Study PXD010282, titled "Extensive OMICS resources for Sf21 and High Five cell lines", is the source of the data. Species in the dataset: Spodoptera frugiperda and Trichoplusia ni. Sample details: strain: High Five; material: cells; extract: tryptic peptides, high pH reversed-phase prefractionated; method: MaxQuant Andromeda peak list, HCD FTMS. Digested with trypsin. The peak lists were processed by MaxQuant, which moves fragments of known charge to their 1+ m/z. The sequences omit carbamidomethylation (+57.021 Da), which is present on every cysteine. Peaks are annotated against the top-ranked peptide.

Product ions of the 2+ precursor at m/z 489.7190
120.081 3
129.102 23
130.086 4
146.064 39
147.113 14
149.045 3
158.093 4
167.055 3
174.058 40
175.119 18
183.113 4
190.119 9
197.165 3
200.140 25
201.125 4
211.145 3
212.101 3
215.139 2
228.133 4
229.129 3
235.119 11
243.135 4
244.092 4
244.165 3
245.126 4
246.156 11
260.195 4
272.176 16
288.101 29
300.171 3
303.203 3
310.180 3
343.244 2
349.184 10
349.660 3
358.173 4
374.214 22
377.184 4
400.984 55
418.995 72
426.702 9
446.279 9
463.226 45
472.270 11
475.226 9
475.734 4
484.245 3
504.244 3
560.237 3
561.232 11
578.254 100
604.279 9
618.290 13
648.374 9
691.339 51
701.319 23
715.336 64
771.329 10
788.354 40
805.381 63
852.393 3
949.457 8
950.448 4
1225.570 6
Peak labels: 175.119 (y1+ +R), 349.184 (y3+ +SS), 463.226 (y4+ +N), 578.254 (y5+ +D), 691.339 (y6+ +L), 805.381 (y7+ +N), 174.058 (b1+ +(ac)-M), 288.101 (b2+ +N), 158.093 (y1-NH3+), 245.126 (y2-NH3+), 561.232 (y5-NH3+), 788.354 (y7-NH3+), 146.064 (a1+), 200.140 (int(NL-CO)), 228.133 (int(NL))
Peptide: (ac)-MNLDNSSR - 0.99
Molecular formula: C37H63N13O16S
Precursor error: -0.2 ppm
Explained intensity: 49%
Measured neutral mass: 977.423 Da